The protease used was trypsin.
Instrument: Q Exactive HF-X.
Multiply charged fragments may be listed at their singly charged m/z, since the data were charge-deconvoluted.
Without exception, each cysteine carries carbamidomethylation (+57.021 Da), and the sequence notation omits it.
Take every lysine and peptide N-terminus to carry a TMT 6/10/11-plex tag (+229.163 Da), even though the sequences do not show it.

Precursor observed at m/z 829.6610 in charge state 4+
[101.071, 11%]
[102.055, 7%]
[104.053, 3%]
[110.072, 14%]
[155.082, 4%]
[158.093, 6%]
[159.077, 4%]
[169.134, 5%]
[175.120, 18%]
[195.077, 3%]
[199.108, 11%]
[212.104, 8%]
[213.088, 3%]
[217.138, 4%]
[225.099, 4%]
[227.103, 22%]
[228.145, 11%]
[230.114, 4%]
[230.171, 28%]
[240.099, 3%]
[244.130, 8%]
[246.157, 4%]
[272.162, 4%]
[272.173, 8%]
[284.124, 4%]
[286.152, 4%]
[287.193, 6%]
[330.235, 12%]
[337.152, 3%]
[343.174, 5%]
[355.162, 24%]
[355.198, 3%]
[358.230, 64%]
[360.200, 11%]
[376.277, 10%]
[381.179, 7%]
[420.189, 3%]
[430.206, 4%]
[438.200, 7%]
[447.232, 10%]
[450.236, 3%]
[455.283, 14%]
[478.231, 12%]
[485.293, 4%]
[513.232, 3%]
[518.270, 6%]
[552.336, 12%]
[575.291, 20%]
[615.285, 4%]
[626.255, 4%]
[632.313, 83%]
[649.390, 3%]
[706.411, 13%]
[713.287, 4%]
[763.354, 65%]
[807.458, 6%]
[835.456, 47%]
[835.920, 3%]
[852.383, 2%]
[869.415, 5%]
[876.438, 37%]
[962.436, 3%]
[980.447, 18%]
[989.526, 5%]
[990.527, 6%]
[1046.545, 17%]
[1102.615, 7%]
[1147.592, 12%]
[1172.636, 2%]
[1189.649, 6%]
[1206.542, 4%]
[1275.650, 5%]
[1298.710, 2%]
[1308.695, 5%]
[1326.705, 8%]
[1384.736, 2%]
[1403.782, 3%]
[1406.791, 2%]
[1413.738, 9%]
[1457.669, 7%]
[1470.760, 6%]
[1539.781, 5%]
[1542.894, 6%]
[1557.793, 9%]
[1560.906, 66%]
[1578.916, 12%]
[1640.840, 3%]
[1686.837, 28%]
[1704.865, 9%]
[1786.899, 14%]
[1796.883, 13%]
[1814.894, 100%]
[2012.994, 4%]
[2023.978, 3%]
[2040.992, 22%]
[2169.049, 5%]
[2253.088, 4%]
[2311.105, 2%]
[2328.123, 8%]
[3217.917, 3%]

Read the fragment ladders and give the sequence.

In neutral form, the 4+ precursor at m/z 829.6610 has a mass of 3314.615 Da.

Stepping through the y ions from the C-terminus, beginning from water plus a proton (19.018):
y1 175.120: +156.102 = R
y2 246.157: +71.037 = A
y? 360.200: +114.043 = maybe N, or G + G
y? 447.232: +87.032 = S
y? 518.270: +71.038 = A
y? 575.291: +57.021 = G
y? 632.313: +57.022 = G
y? 763.354: +131.041 = M
y? 876.438: +113.084 = L/I
y? 1046.545: +170.107 = a gap (could be A + V, or G + L/I, in either order)
y? 1147.592: +101.047 = T
y? 1275.650: +128.058 = Q
How far from the last y ion to MH+? 2039.97 = a gap, left open

From a start of one proton (1.007), the b ions read from the N-terminal end:
b1 287.193: +286.186 = G with the terminal +229.16
b2 358.230: +71.037 = A
b3 455.283: +97.053 = P
b4 552.336: +97.053 = P
b5 649.390: +97.054 = P
b6 706.411: +57.021 = G
b7 835.456: +129.045 = E
b9 989.526: +154.070 = a gap (could be G + P, in either order)
b10 1102.615: +113.089 = L/I
b11 1189.649: +87.034 = S
b12 1326.705: +137.056 = H
b13 1413.738: +87.033 = S
b14 1470.760: +57.022 = G
b15 1557.793: +87.033 = S
b16 1686.837: +129.044 = E
b17 1814.894: +128.057 = Q
b19 2040.992: +226.098 = a gap (could be E + P, in either order)
b20 2169.049: +128.057 = Q

Putting the steps together: GAPPPGE[gap 154.070]LSHSGSEQ[gap 226.098]QT[gap 170.107]LMGGAS[gap 114.043]AR. This is not a full sequence. L is written for L/I.

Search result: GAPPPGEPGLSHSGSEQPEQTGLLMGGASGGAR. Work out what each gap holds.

154.070 = PG (calculated 154.074)
226.098 = PE (calculated 226.095)
170.107 = GL (calculated 170.106)
114.043 = GG (calculated 114.043)
Whole peptide: calculated 3314.615 Da, measured 3314.615.

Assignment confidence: 99%
What each peak is: b17 (1814.89) | y8 (632.31) | y9 (763.35) | b2 (358.23) | b7 (835.46) | y10 (876.44) | b16 (1686.84) | whole tag (230.17) | internal-EQP (355.16) | internal-EP (227.10) | b19 (2040.99) | y7 (575.29) | y1 (175.12) | y12 (1046.55) | imm(H) (110.07) | b3 (455.28) | a17 (1786.90) | b17-H2O (1796.88) | b6 (706.41) | a2 (330.24) | b4 (552.34) | internal-PPPGE (478.23) | y13 (1147.59) | y2-H2O (228.15) | y4 (360.20) | internal-EP-CO (199.11) | imm(Q) (101.07) | y5 (447.23) | b15 (1557.79) | b13 (1413.74) | b12 (1326.71) | internal-QT-H2O (212.10) | internal-PGEPG (438.20) | b10 (1102.62) | imm(E) (102.06) | internal-PPGE (381.18) | y6 (518.27) | b14 (1470.76) | b1 (287.19) | b11 (1189.65) | a7 (807.46) | y1-NH3 (158.09) | b15-H2O (1539.78) | b12-H2O (1308.70) | y4-NH3 (343.17) | b20 (2169.05) | y14 (1275.65) | b9 (989.53) | internal-PG (155.08) | internal-TGL (272.16) | y5-NH3 (430.21) | internal-SH (225.10) | internal-QT (230.11) | y2 (246.16) | internal-TG (159.08) | a19 (2012.99) | b21-NH3 (2253.09) | internal-PGE (284.12) | y8-NH3 (615.29) | y3-NH3 (286.15) | internal-EQP-H2O (337.15) | b5 (649.39) | b19-NH3 (2023.98) | imm(M) (104.05) | internal-PEQTG (513.23) | internal-PGLS (355.20) | a12 (1298.71)